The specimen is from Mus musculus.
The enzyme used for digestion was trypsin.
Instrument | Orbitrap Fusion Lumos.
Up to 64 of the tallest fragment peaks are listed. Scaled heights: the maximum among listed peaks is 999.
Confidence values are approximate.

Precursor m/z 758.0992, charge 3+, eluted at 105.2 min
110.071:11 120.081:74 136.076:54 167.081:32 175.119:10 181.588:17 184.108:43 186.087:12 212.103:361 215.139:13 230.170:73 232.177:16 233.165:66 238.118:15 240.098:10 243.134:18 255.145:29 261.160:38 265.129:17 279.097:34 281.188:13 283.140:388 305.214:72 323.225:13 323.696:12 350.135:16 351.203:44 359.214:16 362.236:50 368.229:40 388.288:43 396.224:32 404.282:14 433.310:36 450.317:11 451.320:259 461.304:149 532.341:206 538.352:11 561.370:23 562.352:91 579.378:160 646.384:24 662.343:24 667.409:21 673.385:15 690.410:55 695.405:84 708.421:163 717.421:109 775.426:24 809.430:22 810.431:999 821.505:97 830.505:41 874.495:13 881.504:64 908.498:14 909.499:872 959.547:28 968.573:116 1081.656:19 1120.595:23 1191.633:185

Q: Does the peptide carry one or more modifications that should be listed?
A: Yes. Mods: a TMTpro tag on the N-terminus and a TMTpro tag on K15.

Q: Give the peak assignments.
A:
451.320  y1
579.378  y2
708.421  y3
821.505  y4
968.573  y5
1081.656  y6
362.236  b1
461.304  b2
532.341  b3
695.405  b4
810.431  b5
909.499  b6
1120.595  b8
1191.633  b9
561.370  y2-H2O
562.352  y2-NH3
690.410  y3-H2O
433.310  a2
667.409  a4
881.504  a6
184.108  int(PN-CO)
186.087  int(NA)
212.103  int(PN)
215.139  int(LE-CO)
233.165  int(IF-CO)
243.134  int(LE)
261.160  int(IF)
279.097  int(YD)
283.140  int(PNA)
350.135  int(AYD)
396.224  int(PNAI)
120.081  imm. F
136.076  imm. Y
305.214  intact tag

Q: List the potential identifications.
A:
1. (tmtpro)-GVAYDVPNAIFLEQK(tmtpro)	99%

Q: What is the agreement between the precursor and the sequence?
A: The theoretical m/z is 758.0993, which gives an error of -0.1 ppm.

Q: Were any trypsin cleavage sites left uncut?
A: Zero.

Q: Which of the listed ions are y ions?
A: y1, y2, y3, y4, y5 and y6.